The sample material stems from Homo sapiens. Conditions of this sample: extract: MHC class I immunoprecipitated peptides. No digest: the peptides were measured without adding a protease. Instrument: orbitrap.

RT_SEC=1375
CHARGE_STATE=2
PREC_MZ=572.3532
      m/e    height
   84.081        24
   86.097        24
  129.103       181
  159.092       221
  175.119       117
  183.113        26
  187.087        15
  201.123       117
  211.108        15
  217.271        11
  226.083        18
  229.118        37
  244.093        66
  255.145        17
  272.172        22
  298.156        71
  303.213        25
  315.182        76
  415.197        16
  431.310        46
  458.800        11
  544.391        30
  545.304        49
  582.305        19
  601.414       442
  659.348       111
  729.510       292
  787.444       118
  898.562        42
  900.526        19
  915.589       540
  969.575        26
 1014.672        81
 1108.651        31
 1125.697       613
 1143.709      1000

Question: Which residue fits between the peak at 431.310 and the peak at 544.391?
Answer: A residue mass of 113.084, that of leucine or isoleucine (L/I), matches the observed gap of 113.081.

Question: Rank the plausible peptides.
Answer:
#1 EVWKGIKKR - very high, 99%

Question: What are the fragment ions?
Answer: imm(K-NH3) 84.081 | imm(L/I) 86.097 | imm(W) 159.092 | y1 175.119 | a2 201.123 | b2-H2O 211.108 | b2 229.118 | y2 303.213 | internal WK 315.182 | b3 415.197 | y3 431.310 | y4 544.391 | b5-H2O 582.305 | y5 601.414 | y6 729.510 | y7-NH3 898.562 | y7 915.589